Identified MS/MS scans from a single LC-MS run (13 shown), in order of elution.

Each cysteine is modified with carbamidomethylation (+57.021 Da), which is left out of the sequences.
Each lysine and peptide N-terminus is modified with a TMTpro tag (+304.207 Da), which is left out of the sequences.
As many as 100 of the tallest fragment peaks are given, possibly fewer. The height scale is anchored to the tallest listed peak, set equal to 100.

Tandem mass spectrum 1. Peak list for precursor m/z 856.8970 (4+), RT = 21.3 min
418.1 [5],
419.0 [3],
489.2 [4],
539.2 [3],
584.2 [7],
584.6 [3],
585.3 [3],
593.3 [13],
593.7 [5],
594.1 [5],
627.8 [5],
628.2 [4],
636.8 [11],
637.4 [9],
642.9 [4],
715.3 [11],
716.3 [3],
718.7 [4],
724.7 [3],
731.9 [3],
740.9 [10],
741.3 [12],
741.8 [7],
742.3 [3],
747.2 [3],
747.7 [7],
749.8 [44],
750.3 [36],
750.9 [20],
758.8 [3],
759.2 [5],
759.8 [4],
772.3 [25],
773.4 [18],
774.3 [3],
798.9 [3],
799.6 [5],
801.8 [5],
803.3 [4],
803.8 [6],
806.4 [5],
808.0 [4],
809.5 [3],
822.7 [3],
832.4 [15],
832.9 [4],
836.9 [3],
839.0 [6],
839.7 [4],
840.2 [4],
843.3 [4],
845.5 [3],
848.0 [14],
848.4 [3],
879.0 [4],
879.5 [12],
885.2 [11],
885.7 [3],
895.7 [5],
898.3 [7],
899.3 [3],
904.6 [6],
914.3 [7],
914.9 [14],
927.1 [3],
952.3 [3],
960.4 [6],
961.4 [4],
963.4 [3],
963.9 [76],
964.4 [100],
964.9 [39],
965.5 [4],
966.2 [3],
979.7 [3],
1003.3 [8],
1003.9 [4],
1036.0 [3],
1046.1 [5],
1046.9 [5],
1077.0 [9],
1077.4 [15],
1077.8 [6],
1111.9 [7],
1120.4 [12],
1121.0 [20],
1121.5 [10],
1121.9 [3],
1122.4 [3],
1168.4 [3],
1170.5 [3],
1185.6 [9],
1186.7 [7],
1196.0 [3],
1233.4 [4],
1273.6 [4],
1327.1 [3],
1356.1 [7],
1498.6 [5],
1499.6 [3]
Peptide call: SSEEVDGQHPAQEEVPESPQTSGPEAENR
Estimated confidence: 0.90
Precursor mass error: -1.0 ppm
Observed mass: 3423.559 Da
Fragment ions:
418.1	y3
489.2	y4
593.3	y11++
636.8	y12++
637.4	b9++
715.3	y6
716.3	y6 isotope
740.9	y14-H2O++
749.8	y14++
772.3	y7
914.9	b14++
960.4	y9
961.4	y9 isotope
964.4	b15++
1077.4	b17++
1121.0	b18++
1185.6	y11
1186.7	y11 isotope
1273.6	b9
1498.6	y14
1499.6	y14 isotope

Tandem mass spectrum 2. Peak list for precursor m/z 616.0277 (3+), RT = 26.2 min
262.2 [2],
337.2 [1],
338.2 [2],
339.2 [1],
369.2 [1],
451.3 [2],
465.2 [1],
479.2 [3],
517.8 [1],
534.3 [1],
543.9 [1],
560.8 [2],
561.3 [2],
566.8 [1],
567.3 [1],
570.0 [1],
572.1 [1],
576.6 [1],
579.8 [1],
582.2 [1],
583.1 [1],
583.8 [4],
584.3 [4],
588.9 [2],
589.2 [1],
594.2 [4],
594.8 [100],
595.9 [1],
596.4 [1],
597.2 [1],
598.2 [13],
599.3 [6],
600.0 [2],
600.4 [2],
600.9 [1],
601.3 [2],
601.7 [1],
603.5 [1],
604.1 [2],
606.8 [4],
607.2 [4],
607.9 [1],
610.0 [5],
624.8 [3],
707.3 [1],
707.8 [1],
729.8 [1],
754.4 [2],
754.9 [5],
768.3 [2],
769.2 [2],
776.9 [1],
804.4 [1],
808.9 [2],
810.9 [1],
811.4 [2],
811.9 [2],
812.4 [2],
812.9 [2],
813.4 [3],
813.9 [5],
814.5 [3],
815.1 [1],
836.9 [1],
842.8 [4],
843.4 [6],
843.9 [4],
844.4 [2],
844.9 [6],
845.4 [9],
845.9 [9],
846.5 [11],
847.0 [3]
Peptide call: KGYYQM(ox)K
Estimated confidence: 0.90
Precursor mass error: -1.5 ppm
Observed mass: 1845.061 Da
Fragment ions:
451.3	y1
598.2	y2
599.3	y2 isotope
624.8	b5++

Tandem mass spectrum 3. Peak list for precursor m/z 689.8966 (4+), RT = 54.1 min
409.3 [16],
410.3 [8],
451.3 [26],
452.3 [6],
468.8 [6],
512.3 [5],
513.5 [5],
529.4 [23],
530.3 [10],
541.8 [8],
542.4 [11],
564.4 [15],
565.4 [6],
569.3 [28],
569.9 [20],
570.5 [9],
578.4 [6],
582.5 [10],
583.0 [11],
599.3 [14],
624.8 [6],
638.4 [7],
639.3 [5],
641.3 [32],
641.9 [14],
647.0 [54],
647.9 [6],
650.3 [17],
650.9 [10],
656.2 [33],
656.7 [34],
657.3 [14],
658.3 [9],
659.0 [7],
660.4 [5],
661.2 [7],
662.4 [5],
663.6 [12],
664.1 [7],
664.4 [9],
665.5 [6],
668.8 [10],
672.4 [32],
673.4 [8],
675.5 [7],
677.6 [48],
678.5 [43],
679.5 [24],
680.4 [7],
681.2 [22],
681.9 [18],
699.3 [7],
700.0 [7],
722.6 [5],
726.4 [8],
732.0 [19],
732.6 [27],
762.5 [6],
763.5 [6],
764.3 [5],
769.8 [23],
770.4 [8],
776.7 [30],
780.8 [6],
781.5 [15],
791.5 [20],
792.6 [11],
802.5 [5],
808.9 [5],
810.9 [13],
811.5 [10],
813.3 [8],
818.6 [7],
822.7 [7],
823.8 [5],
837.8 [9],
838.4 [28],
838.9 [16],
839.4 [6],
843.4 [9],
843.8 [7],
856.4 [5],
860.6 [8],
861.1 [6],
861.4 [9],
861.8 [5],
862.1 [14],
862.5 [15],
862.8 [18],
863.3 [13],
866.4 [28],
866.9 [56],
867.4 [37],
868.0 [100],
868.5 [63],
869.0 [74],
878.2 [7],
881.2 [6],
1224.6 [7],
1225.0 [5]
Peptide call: KAQSNPYYNGPHLNLK
Estimated confidence: 0.99
Precursor mass error: -0.7 ppm
Observed mass: 2755.557 Da
Fragment ions:
451.3	y1
452.3	y1 isotope
564.4	y2
565.4	y2 isotope
656.2	b12+++
660.4	y3-H2O
791.5	y4
792.6	y4 isotope
810.9	y11++
838.4	b9++
866.9	b10++
867.4	y12++

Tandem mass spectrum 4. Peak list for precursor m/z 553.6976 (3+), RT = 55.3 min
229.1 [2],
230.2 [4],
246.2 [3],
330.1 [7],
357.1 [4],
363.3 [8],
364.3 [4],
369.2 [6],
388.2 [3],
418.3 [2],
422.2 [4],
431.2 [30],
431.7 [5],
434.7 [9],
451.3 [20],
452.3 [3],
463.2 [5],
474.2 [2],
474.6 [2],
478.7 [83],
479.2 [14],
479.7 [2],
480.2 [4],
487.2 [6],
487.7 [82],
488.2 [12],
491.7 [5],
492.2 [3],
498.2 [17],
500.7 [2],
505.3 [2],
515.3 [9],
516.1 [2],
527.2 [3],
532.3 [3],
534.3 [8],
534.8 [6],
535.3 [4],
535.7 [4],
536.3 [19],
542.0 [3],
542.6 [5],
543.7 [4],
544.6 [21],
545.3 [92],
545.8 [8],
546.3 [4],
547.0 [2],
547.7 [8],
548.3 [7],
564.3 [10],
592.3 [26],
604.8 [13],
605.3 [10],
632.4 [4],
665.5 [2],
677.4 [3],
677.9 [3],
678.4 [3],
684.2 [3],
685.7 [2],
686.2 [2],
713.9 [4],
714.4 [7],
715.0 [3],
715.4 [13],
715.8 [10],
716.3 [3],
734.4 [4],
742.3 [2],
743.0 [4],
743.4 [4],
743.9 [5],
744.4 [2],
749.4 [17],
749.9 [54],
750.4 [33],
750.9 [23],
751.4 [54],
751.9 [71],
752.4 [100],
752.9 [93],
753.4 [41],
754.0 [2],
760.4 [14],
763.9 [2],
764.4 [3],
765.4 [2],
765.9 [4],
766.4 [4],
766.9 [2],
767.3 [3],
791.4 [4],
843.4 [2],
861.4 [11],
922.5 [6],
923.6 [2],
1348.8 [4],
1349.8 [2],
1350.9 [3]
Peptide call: KMGGLLK
Estimated confidence: 0.90
Precursor mass error: -1.5 ppm
Observed mass: 1658.071 Da
Fragment ions:
434.7	b2++
451.3	y1
452.3	y1 isotope
564.3	y2
604.8	b6++
677.4	y3
734.4	y4
791.4	y5
922.5	y6
923.6	y6 isotope

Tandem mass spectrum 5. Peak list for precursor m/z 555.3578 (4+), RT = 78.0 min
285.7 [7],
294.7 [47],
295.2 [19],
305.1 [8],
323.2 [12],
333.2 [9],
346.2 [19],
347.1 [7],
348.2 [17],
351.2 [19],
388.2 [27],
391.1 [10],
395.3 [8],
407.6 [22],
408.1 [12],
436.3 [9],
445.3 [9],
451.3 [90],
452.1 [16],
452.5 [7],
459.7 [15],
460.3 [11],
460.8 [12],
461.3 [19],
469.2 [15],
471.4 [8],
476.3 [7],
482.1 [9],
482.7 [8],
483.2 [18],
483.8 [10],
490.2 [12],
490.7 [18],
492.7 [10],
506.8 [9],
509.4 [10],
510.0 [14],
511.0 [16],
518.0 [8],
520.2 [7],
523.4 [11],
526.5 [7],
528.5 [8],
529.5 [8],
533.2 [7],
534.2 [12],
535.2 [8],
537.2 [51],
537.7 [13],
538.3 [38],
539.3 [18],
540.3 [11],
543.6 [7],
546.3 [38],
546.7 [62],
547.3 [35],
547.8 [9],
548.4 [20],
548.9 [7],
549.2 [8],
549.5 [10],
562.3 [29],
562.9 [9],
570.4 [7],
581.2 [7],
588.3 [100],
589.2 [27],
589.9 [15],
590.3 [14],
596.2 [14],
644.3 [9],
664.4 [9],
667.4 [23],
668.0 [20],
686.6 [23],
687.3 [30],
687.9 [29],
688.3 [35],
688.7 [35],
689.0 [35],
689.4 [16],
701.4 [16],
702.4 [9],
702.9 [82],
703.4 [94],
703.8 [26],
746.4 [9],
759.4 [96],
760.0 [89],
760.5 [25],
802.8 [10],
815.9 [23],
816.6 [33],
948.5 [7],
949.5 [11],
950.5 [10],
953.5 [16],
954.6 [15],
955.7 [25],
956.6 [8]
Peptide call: KIDSAPLALLHK
Estimated confidence: 0.99
Precursor mass error: -0.4 ppm
Observed mass: 2217.402 Da
Fragment ions:
294.7	y2++
451.3	y1
452.1	y1 isotope
570.4	y2-H2O
588.3	y2
589.2	y2 isotope
701.4	y3
702.4	y3 isotope
703.4	b8++
759.4	b9++

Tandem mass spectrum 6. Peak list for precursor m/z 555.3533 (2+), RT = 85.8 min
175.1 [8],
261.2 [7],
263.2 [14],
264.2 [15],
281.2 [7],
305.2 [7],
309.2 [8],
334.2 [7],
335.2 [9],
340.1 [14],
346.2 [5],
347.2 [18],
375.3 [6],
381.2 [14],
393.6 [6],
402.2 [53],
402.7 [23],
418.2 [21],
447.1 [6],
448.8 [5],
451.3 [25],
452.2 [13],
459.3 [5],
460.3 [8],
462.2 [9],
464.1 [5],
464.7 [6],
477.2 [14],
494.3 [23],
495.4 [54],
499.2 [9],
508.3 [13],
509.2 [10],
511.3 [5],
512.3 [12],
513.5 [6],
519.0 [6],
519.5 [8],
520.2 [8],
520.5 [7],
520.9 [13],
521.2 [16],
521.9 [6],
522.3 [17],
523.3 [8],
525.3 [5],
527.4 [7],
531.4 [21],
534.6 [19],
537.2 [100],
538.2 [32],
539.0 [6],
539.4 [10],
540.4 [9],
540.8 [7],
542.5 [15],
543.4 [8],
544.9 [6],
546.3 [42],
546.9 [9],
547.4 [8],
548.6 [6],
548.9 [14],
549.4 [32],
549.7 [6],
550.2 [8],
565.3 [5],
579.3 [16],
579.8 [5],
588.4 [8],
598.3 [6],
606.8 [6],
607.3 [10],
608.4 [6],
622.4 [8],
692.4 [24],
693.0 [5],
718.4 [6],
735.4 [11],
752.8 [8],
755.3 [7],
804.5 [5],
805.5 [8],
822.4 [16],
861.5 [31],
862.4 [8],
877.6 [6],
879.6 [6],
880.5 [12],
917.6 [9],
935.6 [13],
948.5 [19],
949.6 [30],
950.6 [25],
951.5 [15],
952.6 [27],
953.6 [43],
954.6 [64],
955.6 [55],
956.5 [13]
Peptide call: LIGFSIR
Estimated confidence: 0.90
Precursor mass error: -0.8 ppm
Observed mass: 1108.692 Da
Fragment ions:
175.1	y1
375.3	y3
418.2	b1
522.3	y4
523.3	y4 isotope
531.4	b2
546.3	precursor-H2O++
579.3	y5
588.4	b3
692.4	y6
735.4	b4
804.5	b5-H2O
822.4	b5
917.6	b6-H2O
935.6	b6

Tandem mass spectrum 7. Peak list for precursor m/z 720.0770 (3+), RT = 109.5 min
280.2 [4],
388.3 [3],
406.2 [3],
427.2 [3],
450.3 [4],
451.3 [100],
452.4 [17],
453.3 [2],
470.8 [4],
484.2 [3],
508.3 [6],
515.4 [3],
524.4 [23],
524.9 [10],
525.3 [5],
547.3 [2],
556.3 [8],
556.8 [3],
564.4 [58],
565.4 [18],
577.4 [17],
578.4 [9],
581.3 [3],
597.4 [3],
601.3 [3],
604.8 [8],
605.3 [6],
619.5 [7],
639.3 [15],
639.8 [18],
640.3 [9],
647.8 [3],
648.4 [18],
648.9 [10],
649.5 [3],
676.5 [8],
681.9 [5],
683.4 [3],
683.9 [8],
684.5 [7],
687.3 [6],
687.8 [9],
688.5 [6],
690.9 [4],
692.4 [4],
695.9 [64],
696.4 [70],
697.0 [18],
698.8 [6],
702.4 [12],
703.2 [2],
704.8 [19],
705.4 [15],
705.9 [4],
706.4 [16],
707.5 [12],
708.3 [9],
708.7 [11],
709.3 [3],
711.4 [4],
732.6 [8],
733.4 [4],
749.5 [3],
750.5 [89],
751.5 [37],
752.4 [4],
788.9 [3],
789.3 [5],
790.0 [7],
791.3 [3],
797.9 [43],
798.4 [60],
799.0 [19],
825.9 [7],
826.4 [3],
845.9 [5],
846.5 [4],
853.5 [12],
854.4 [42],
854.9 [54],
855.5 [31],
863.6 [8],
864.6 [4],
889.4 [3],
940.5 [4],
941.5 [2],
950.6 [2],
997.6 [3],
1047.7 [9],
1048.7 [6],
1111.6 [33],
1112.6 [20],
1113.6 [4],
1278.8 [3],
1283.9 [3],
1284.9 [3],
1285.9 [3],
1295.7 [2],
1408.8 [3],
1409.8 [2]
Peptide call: SQSVFSGNPSIWLK
Estimated confidence: 0.99
Precursor mass error: +0.6 ppm
Observed mass: 2157.209 Da
Fragment ions:
451.3	y1
452.4	y1 isotope
524.4	y6++
556.3	b8++
564.4	y2
565.4	y2 isotope
581.3	y7++
604.8	b9++
639.3	b10-H2O++
648.4	b10++
695.9	b11-H2O++
704.8	b11++
706.4	b4
732.6	y3-H2O
733.4	y3-H2O isotope
750.5	y3
751.5	y3 isotope
797.9	b12++
853.5	b5
854.9	b13++
863.6	y4
864.6	y4 isotope
940.5	b6
941.5	b6 isotope
950.6	y5
997.6	b7
1047.7	y6
1048.7	y6 isotope
1111.6	b8
1112.6	b8 isotope
1295.7	b10
1408.8	b11
1409.8	b11 isotope

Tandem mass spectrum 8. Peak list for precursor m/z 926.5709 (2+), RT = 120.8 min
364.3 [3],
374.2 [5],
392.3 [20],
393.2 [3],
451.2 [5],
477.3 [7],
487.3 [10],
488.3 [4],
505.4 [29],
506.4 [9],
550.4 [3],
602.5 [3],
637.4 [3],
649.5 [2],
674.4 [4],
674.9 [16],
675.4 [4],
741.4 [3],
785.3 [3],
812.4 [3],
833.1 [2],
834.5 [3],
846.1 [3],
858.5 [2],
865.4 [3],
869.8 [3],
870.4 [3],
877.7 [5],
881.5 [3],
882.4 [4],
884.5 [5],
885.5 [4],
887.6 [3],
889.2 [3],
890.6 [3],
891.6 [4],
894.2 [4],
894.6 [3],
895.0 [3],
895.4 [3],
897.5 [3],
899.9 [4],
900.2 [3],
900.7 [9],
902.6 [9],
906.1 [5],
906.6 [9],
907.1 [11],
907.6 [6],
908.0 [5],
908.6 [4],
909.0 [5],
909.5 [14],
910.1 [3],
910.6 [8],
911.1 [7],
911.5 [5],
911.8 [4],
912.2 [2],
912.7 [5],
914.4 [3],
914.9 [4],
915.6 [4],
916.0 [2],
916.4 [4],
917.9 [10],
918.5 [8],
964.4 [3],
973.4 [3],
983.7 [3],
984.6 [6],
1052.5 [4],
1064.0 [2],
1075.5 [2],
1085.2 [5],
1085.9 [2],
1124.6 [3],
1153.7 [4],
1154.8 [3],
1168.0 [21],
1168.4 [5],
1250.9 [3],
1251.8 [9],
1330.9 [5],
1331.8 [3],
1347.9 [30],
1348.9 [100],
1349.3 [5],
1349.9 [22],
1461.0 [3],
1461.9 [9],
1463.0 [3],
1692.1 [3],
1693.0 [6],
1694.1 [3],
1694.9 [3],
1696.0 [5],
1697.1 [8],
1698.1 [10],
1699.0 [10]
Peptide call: SIPPGLVNGLALQLR
Estimated confidence: 0.90
Precursor mass error: +0.3 ppm
Observed mass: 1851.127 Da
Fragment ions:
364.3	a1
392.3	b1
393.2	b1 isotope
477.3	a2
487.3	b2-H2O
488.3	b2-H2O isotope
505.4	b2
506.4	b2 isotope
602.5	b3
674.9	y13++
869.8	b6
884.5	y8
917.9	precursor-H2O++
983.7	y9
1153.7	y11
1154.8	y11 isotope
1250.9	y12
1330.9	y13-NH3
1331.8	y13-NH3 isotope
1347.9	y13
1461.0	y14

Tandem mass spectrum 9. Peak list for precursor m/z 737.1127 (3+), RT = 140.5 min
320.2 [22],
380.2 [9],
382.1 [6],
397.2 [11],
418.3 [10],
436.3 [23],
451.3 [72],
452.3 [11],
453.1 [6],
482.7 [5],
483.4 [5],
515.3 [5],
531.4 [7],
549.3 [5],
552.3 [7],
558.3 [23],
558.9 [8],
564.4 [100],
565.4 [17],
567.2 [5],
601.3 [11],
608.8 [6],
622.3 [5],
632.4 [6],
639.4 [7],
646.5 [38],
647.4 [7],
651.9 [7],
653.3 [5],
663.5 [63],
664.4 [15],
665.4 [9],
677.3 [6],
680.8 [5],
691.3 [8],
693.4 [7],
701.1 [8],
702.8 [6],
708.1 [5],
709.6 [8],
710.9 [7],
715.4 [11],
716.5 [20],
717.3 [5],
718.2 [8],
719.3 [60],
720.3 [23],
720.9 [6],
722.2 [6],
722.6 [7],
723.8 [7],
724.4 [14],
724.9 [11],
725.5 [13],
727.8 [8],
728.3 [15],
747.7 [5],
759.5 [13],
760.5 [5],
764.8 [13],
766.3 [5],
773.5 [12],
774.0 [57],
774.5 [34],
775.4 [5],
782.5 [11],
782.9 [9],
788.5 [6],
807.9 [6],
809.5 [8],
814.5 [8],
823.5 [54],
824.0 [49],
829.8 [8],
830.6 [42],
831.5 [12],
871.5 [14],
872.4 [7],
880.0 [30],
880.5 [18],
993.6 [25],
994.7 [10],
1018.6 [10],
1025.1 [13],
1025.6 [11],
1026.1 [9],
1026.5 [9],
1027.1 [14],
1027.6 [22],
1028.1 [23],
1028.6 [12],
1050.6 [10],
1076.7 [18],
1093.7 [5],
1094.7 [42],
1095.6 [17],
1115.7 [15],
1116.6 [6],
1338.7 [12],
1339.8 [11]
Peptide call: LIDLAYTPFHAVLK
Estimated confidence: 0.99
Precursor mass error: -0.2 ppm
Observed mass: 2208.316 Da
Fragment ions:
418.3	b1
436.3	y5++
451.3	y1
452.3	y1 isotope
531.4	b2
558.3	y7++
564.4	y2
565.4	y2 isotope
646.5	b3
647.4	b3 isotope
663.5	y3
664.4	y3 isotope
716.5	y4-H2O
759.5	b4
760.5	b4 isotope
774.0	b11++
782.5	y11++
814.5	b12-H2O++
823.5	b12++
830.6	b5
831.5	b5 isotope
871.5	y5
872.4	y5 isotope
880.0	b13++
993.6	b6
994.7	b6 isotope
1018.6	y6
1076.7	b7-H2O
1094.7	b7
1095.6	b7 isotope
1115.7	y7
1116.6	y7 isotope
1338.7	b9
1339.8	b9 isotope

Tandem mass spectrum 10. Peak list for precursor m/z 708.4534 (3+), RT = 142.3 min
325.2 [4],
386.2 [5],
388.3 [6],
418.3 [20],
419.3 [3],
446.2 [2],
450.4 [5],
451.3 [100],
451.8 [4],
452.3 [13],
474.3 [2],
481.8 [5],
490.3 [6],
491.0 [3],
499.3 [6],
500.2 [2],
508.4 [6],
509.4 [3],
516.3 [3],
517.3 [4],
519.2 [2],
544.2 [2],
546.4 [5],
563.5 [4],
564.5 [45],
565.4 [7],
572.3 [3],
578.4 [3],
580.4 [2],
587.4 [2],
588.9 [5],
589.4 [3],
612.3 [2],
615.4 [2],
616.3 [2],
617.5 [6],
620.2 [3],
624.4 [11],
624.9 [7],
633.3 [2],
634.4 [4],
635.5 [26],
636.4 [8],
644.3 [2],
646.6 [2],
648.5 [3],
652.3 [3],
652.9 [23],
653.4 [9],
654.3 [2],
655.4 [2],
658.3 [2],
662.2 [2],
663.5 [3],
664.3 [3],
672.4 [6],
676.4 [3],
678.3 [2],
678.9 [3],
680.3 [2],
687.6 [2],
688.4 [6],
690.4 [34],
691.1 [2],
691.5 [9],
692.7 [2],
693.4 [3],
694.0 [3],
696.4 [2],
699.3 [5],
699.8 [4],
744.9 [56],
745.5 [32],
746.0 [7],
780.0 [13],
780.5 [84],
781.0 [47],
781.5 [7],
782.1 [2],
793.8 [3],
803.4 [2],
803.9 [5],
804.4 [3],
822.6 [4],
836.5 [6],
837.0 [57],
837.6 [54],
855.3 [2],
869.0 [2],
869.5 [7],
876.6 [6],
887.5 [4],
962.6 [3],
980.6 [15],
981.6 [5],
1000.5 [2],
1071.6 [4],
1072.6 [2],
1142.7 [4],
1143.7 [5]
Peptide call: LPPPLSAPVAGLAALK
Estimated confidence: 0.99
Precursor mass error: +0.4 ppm
Observed mass: 2122.338 Da
Fragment ions:
418.3	b1
419.3	b1 isotope
451.3	y1
564.5	y2
565.4	y2 isotope
617.5	y3-H2O
624.4	b10++
635.5	y3
636.4	y3 isotope
652.9	b11++
744.9	b13++
780.5	b14++
822.6	b5
837.0	b15++
876.6	y6
962.6	b7-H2O
980.6	b7
981.6	b7 isotope
1143.7	y9

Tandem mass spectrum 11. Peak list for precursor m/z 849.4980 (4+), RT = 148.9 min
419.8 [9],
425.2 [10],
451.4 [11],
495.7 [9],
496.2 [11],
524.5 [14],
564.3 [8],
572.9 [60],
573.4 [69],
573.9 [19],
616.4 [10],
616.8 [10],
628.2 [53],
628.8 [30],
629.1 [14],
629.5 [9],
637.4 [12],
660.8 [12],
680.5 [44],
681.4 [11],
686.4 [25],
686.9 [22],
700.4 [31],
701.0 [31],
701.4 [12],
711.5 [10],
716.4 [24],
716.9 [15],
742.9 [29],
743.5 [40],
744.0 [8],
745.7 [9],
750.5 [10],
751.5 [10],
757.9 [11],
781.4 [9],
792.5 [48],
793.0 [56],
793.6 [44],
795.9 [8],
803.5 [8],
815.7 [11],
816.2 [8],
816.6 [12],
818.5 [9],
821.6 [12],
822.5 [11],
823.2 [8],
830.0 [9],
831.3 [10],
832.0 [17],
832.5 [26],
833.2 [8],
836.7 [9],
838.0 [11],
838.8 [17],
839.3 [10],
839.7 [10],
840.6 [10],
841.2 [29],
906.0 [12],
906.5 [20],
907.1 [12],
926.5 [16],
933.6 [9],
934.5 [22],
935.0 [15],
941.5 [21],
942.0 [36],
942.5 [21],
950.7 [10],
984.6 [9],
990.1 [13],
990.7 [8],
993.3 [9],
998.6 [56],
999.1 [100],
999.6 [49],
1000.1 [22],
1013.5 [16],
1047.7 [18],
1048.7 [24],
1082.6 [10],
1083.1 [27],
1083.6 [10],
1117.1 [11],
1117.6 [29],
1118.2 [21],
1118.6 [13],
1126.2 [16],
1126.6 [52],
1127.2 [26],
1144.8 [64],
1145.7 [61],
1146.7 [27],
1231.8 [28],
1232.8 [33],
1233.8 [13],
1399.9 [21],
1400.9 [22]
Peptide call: DYGALKDIVINANPASPPLSLLVLHR
Estimated confidence: 0.99
Precursor mass error: -0.1 ppm
Observed mass: 3393.963 Da
Fragment ions:
425.2	y3
524.5	y4 or y9++
572.9	y10++
637.4	y5
686.4	b7++
700.4	y13++
711.5	b4
750.5	y6
792.5	b9++
793.0	y15++
906.5	y17++ or b11++
942.0	b12++
950.7	y8
998.6	b13++
1047.7	y9
1082.6	b15++
1126.2	b16++
1144.8	y10
1231.8	y11
1399.9	y13
1400.9	y13 isotope

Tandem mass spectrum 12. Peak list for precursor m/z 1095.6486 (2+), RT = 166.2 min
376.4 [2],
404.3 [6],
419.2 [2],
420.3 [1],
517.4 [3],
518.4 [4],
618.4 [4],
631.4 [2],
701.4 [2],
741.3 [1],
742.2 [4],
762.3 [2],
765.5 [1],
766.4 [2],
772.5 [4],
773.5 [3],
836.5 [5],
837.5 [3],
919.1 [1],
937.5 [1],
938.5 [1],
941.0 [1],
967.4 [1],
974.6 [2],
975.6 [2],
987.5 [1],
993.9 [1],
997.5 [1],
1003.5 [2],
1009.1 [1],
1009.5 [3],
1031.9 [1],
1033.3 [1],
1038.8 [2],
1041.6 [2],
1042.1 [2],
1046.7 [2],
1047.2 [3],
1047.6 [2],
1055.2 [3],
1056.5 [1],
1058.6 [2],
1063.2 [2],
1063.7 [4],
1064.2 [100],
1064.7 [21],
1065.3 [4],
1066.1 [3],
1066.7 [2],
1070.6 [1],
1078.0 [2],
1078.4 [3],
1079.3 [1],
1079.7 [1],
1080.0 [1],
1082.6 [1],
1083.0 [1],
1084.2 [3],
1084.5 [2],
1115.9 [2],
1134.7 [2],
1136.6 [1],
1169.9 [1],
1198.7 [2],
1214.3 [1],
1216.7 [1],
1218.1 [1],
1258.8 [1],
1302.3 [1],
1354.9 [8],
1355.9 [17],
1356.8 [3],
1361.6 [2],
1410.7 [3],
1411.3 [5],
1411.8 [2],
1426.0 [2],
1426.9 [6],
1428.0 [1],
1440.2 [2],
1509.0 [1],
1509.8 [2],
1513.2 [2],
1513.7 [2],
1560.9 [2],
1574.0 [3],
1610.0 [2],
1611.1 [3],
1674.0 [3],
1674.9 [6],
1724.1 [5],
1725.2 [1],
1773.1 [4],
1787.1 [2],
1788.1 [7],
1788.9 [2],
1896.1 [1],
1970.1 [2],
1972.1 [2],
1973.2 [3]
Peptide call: VLTM(ox)APGLITLEIVPFR
Estimated confidence: 0.90
Precursor mass error: +0.4 ppm
Observed mass: 2189.283 Da
Fragment ions:
404.3	b1
419.2	y3
517.4	b2
518.4	y4
618.4	b3
631.4	y5
836.5	b5
974.6	y8
1354.9	y12
1674.0	y15

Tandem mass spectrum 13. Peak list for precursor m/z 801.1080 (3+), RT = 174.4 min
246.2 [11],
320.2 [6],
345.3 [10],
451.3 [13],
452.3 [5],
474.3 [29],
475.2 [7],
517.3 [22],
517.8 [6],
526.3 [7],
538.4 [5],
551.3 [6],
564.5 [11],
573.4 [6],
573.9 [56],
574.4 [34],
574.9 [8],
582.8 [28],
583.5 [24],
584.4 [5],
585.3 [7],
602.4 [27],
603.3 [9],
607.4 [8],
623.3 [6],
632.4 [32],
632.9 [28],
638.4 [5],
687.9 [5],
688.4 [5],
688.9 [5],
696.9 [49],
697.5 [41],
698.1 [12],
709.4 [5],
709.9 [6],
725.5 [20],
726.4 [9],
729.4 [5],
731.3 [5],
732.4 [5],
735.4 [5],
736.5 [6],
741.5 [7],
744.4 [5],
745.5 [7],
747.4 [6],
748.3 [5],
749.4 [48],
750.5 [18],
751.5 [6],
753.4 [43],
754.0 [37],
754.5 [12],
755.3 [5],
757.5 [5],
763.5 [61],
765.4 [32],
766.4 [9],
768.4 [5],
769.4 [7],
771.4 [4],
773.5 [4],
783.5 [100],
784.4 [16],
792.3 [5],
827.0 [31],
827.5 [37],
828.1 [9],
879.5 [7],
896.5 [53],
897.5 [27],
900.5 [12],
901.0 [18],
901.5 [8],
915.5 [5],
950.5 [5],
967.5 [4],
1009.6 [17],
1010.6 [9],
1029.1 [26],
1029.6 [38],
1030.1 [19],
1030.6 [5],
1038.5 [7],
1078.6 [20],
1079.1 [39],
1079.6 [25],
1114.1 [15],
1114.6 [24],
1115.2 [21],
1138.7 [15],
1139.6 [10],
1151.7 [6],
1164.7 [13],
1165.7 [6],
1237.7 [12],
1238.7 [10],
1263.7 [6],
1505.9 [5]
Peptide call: FVSSPQTIVELFFQEVAR
Estimated confidence: 0.99
Precursor mass error: +0.3 ppm
Observed mass: 2400.302 Da
Fragment ions:
246.2	y2
345.3	y3
474.3	y4
475.2	y4 isotope
551.3	b2
585.3	y5-NH3
602.4	y5
603.3	y5 isotope
632.4	b9++
638.4	b3
687.9	b10-H2O++
696.9	b10++
725.5	b4
731.3	y6-H2O
732.4	y6-NH3
749.4	y6
750.5	y6 isotope
753.4	b11++
827.0	b12++
879.5	y7-NH3
896.5	y7
897.5	y7 isotope
900.5	b13++
950.5	b6
1009.6	y8
1010.6	y8 isotope
1029.1	b15++
1078.6	b16++
1114.1	b17++
1138.7	y9
1139.6	y9 isotope
1164.7	b8
1165.7	b8 isotope
1237.7	y10
1238.7	y10 isotope
1263.7	b9
1505.9	b11

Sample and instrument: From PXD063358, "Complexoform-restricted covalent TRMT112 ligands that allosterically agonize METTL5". This sample is of Homo sapiens origin. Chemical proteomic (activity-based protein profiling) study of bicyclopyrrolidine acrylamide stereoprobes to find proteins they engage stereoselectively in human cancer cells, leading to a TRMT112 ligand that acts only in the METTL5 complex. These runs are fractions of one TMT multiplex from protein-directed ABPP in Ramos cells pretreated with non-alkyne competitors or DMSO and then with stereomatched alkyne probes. Ramos cells treated with competitors (50 µM, 3 h) then alkyne probes (10 µM, 1 h); lysate click-conjugated to biotin-azide, streptavidin-enriched, on-bead trypsin digest, TMT labelled, fractionated; C18 nanoLC, Orbitrap MS3-based TMT quantification. Sample conditions: strain: Ramos; material: cells; extract: streptavidin enrichment of probe-labelled proteins (protein-directed ABPP); method: TMT multiplex, MS3, Orbitrap; multiplexed conditions: DMSO or competitors FWG-1A, FWG-1B, FWG-2A, FWG-2B (50 µM, 3 h) followed by alkyne probes FWG-3A, FWG-3B, FWG-4A, FWG-4B (10 µM, 1 h); fraction: 01. Proteins were subjected to digestion with trypsin. Fragmentation | CID. Fragment masses are of low resolution, good to about 0.5 m/z.